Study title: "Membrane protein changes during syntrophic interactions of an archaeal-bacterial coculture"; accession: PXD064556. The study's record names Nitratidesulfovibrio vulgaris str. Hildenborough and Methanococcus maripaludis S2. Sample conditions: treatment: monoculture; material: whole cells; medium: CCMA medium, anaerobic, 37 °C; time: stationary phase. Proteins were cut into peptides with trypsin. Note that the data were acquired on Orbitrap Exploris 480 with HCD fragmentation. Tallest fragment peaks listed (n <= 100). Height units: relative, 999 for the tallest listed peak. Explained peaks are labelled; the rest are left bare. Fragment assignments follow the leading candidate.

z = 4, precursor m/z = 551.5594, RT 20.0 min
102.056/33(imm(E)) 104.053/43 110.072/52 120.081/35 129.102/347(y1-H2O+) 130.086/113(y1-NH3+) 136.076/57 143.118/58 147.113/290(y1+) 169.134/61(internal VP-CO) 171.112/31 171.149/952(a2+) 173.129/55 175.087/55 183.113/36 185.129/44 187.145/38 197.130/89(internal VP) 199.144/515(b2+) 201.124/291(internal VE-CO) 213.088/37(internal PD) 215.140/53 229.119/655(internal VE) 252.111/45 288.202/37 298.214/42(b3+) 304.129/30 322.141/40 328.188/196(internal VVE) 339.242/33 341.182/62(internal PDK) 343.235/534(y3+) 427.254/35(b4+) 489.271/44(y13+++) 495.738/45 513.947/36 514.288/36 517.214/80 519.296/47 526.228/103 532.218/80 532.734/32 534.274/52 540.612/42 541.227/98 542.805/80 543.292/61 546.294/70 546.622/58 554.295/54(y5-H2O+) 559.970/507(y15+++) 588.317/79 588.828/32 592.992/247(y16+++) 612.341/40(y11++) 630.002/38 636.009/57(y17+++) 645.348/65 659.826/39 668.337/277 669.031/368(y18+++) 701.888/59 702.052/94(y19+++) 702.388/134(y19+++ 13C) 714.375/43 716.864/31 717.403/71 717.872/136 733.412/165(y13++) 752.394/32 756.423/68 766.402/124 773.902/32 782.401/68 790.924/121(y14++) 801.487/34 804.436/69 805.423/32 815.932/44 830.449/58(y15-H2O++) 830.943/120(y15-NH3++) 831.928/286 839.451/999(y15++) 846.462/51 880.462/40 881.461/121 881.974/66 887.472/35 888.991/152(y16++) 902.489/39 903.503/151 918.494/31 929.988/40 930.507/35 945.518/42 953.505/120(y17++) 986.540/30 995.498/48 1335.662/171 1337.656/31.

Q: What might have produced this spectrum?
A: VVVEVPDKNGPIVRENDPVK
Assignment confidence: 99%

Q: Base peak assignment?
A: Peak m/z 839.451 -> y15++: the last 15 residues (PDKNGPIVRENDPVK), charge 2+.

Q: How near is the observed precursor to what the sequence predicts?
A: That is an error of +3.5 ppm, since the calculated m/z is 551.5575.

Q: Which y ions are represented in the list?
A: y1, y3, y11, y13, y14, y15, y16, y17, y18 and y19.

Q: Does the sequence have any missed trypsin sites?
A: No cut occurred after K8 and R14, so the count is 2.